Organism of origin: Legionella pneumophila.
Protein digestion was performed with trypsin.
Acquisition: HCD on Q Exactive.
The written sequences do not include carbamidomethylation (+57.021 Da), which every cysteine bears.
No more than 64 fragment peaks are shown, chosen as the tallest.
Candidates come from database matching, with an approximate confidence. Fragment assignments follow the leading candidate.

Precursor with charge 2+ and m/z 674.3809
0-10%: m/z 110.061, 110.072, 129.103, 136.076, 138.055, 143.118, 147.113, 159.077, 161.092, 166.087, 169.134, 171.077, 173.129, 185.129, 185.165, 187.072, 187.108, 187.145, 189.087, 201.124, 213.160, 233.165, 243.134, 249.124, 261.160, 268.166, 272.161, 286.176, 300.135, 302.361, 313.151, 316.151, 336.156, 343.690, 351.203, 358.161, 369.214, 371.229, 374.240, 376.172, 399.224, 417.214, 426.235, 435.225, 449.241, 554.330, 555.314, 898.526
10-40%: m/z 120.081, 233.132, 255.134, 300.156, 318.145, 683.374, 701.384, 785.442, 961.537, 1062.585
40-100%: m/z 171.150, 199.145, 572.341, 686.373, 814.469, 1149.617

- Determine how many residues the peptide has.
  12 residues long.

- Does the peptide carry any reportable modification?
  None.

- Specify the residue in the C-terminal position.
  It is lysine (K).

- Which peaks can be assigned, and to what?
  147.11  y1
374.24  y3
572.34  y5
701.38  y6
814.47  y7
961.54  y8
1062.59  y9
1149.62  y10
199.15  b2
286.18  b3
129.10  y1-H2O
554.33  y5-H2O
555.31  y5-NH3
683.37  y6-H2O
399.22  y7-NH3++
268.17  b3-H2O
369.21  b4-H2O
171.15  a2
161.09  int(ST-CO)
171.08  int(ST-H2O)
187.11  int(VS)
189.09  int(ST)
233.17  int(FI-CO)
243.13  int(IE)
249.12  int(TF)
261.16  int(FI)
313.15  int(PTN)
318.15  int(STF-H2O)
336.16  int(STF)
426.24  int(PTNL)
435.23  int(VSTF)
449.24  int(STFI)
120.08  Imm-F

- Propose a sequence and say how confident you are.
  VVSTFIEPTNLK
Confidence: 99%

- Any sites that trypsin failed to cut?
  Missed sites: 0.

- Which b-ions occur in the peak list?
  b2 and b3.